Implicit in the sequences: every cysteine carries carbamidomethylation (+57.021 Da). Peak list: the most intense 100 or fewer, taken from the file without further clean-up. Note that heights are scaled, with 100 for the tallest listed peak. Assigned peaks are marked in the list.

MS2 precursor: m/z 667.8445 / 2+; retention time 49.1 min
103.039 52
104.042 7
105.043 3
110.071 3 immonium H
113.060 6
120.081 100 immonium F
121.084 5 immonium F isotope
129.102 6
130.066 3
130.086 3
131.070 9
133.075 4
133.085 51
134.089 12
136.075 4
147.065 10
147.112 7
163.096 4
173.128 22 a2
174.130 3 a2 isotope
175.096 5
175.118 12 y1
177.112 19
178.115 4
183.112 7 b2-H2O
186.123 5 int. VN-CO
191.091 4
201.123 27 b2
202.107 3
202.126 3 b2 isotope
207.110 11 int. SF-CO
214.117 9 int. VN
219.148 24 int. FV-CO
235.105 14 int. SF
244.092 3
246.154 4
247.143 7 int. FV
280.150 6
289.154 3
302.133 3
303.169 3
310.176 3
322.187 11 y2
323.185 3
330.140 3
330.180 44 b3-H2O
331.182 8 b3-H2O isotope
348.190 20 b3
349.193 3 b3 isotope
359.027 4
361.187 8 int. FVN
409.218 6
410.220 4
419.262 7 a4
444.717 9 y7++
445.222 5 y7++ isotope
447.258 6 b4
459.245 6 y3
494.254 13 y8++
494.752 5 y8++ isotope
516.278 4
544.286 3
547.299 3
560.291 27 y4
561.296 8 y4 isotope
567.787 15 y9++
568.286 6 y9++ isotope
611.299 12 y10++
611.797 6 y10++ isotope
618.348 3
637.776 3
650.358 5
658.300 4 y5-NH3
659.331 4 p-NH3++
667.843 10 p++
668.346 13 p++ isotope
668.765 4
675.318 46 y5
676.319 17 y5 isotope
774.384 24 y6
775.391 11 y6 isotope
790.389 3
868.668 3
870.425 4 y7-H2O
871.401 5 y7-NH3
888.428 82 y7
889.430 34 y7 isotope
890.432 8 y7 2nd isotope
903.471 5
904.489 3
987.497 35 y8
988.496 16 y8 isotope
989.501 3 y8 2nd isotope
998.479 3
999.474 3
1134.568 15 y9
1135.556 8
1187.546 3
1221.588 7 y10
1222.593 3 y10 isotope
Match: LSFVNVDTHFR
Reliability: 99%
Molecular formula: C61H91N17O17
Calculated monoisotopic mass: 1333.6779 Da
Share of listed intensity explained: 72%
Bond coverage: 10 of 10
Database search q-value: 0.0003
Protein match: Alpha-2-macroglobulin-P (A2m, Q6GQT1)
Location: 356-366
Observed mass: 1333.674 Da
Residues the ladder does not order: none

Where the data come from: The sample was obtained from Mus musculus. Experimental condition: material: cerebrospinal fluid; extract: ENRICH-iST bead enrichment. Digested with trypsin. Instrument | Q Exactive.